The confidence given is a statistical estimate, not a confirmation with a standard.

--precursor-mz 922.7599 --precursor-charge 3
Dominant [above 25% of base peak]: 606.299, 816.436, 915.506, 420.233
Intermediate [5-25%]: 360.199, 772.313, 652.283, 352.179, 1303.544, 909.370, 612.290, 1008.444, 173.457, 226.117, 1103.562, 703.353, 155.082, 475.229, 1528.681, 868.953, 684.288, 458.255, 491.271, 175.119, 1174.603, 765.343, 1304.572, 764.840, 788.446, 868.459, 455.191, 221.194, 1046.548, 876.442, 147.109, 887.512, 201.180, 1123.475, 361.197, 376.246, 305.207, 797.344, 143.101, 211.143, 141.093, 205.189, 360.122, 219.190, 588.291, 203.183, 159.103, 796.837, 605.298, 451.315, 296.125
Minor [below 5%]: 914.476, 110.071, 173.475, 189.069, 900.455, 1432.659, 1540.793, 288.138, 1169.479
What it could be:
1. [iTRAQ8plex]-DADPLVMGAPGAPM[Oxidation]DVHC[Carbamidomethyl]HDANR (confidence 0.99)
Mods: an iTRAQ 8-plex tag on the N-terminus, oxidation on M14 and carbamidomethylation on C18
Bond coverage: 18 of 22
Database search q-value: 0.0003
Peak labels:
- imm. H, 110.071
- int PG, 155.082
- y1, 175.119
- int MG, 189.069
- int PL, 211.143
- int GAP, 226.117
- int VMG, 288.138
- int PM[Oxidation]D, 360.122
- y3, 360.199
- b1, 420.233
- y7²⁺, 455.191
- y4, 475.229
- b2, 491.271
- b3-H2O, 588.291
- b3, 606.299
- y5, 612.290
- y11-CH4SO²⁺, 652.283
- y11²⁺, 684.288
- b4, 703.353
- y14-CH4SO²⁺, 764.840
- y14-CH4SO²⁺ 13C, 765.343
- y6, 772.313
- a5, 788.446
- y14²⁺, 796.837
- y14²⁺ 13C, 797.344
- b5, 816.436
- a6, 887.512
- y7, 909.370
- b6, 915.506
- y8, 1008.444
- b7, 1046.548
- b8, 1103.562
- y9, 1123.475
- b9, 1174.603

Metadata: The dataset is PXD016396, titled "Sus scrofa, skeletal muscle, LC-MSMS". Sample origin: Sus scrofa domesticus. The sample: run type: fraction series; strain: Duroc x Landrace x Large White crossbred; material: longissimus dorsi skeletal muscle; multiplexed diets: control (1.31% lysine), lysine deficiency (0.83% lysine), lysine rescue, pooled reference; fraction: 8. Peptides were produced with trypsin as the protease. Which instrument and fragmentation? Orbitrap Fusion and HCD.